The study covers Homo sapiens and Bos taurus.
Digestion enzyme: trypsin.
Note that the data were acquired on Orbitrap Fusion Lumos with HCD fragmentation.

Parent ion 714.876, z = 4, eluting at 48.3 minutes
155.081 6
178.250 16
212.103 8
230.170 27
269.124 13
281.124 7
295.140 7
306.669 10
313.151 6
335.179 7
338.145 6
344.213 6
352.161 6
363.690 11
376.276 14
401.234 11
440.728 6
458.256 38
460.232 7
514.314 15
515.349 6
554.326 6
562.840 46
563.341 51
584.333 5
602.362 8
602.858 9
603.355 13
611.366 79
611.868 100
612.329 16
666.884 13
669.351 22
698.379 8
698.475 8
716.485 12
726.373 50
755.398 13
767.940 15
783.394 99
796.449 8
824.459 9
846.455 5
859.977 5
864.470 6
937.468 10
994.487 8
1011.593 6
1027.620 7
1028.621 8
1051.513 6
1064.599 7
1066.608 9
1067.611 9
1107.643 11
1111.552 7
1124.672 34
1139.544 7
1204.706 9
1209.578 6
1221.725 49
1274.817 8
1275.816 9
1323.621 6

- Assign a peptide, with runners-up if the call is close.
  [+229.1629]-GGGGPGGGGPGGGSAGGPSQPPGGGGPGIRK[+229.1629] 99%

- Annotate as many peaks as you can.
  155.08 is int GP, 212.10 is int GGP, 230.17 is tag ion, 269.12 is int GGGP, 295.14 is int PSQ-H2O, 313.15 is int PSQ, 344.21 is b2, 376.28 is y1, 401.23 is b3, 458.26 is b4, 514.31 is y9²⁺, 515.35 is y2-NH3, 554.33 is y10-NH3²⁺, 562.84 is y10²⁺, 563.34 is y10²⁺ iso1, 584.33 is a6, 602.86 is y11-NH3²⁺, 603.36 is y11-NH3²⁺ iso1, 611.37 is y11²⁺, 611.87 is y11²⁺ iso1, 612.33 is b6, 666.88 is y12-NH3²⁺, 669.35 is b7, 698.38 is a8, 726.37 is b8, 755.40 is a9, 783.39 is b9, 824.46 is y16²⁺, 859.98 is y17²⁺, 937.47 is b11, 994.49 is b12, 1027.62 is y9, 1051.51 is b13, 1107.64 is y10-NH3, 1124.67 is y10, 1204.71 is y11-NH3, 1209.58 is b15, 1221.73 is y11, 1323.62 is b17

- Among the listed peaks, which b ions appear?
  b2, b3, b4, b6, b7, b8, b9, b11, b12, b13, b15 and b17.

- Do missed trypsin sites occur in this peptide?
  No cut occurred after R30, so the count is 1.